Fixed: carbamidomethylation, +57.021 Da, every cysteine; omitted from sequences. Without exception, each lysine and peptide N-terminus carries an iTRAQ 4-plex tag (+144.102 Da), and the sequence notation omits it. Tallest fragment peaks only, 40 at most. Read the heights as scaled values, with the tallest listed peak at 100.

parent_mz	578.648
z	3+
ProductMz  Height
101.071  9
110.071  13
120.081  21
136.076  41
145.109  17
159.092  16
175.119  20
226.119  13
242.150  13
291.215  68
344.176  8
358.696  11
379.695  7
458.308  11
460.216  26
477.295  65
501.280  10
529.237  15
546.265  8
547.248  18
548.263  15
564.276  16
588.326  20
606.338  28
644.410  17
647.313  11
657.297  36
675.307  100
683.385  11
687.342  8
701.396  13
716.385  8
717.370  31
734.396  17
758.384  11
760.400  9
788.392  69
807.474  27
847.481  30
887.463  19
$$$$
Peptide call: DAESQLVLQEWK
Assignment confidence: high
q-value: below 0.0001; Measured neutral mass: 1732.922 Da; Order not fixed by the main ion series: D1-E3
Marked peaks:
101.071: imm. Q
145.109: intact tag
159.092: imm. W
242.150: internal QL
291.215: y1
358.696: y4-H2O 2+
460.216: b3
477.295: y2
529.237: b4-H2O
547.248: b4
588.326: y3-H2O
606.338: y3
647.313: a5
657.297: b5-H2O
675.307: b5
716.385: y4-H2O
717.370: y4-NH3
734.396: y4
760.400: a6
788.392: b6
847.481: y5
887.463: b7

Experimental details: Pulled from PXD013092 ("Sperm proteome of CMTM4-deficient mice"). The sample was sourced from Mus musculus. Sample conditions: material: sperm; itraq mix: Cmtm4 knockout and wild type. Proteolytic enzyme: trypsin. MS used: Q Exactive.